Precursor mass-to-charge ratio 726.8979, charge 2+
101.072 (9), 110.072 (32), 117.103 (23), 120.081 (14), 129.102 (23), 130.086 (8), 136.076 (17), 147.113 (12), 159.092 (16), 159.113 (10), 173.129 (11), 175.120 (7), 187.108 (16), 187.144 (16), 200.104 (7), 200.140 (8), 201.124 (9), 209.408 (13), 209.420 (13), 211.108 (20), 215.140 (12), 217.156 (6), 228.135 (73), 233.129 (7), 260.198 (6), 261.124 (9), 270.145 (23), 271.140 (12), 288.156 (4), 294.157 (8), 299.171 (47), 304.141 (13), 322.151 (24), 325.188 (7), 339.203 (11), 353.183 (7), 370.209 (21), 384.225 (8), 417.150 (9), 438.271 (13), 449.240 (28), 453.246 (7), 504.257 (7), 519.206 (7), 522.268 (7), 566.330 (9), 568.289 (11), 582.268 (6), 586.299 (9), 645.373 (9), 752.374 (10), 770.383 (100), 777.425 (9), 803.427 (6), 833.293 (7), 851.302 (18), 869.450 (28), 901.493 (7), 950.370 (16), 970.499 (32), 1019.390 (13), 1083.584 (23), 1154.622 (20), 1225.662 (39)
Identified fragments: 449.240 -> y4, 586.299 -> y5 +H, 770.383 -> y7 +PS, 869.450 -> y8 +V, 970.499 -> y9 +T, 1083.584 -> y10 +L, 1154.622 -> y11 +A, 1225.662 -> y12 +A, 228.135 -> b2 +VQ, 299.171 -> b3 +A, 370.209 -> b4 +A, 752.374 -> y7-H2O, 211.108 -> b2-NH3, 353.183 -> b4-NH3, 566.330 -> b6-H2O, 200.140 -> a2, 173.129 -> int(TV-CO), 187.144 -> int(LT-CO), 200.104 -> int(QA), 201.124 -> int(TV), 215.140 -> int(LT), 233.129 -> int(PY-CO), 261.124 -> int(PY), 271.140 -> int(QAA), 304.141 -> int(PSH-H2O), 322.151 -> int(PSH), 384.225 -> int(QAAL), 582.268 -> int(PSHPY), 101.072 -> imm(Q), 110.072 -> imm(H), 136.076 -> imm(Y)
Putative IDs:
  VQAALTVPSHPYGI [0.99]
Precursor error: +2.7 ppm | Intensity explained: 64% | Protein match: Myomesin-2 (MYOM2, P54296) | Position in protein: 704-717 | Organism: Homo sapiens | Measured neutral mass: 1451.781 Da

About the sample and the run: Taxon: Homo sapiens. Recorded for this sample: material: stimulated saliva; extract: LysC and trypsin digest; method: nano-LC C18 reversed phase, Q Exactive HF, top12 DDA HCD. Peptides were fragmented with HCD.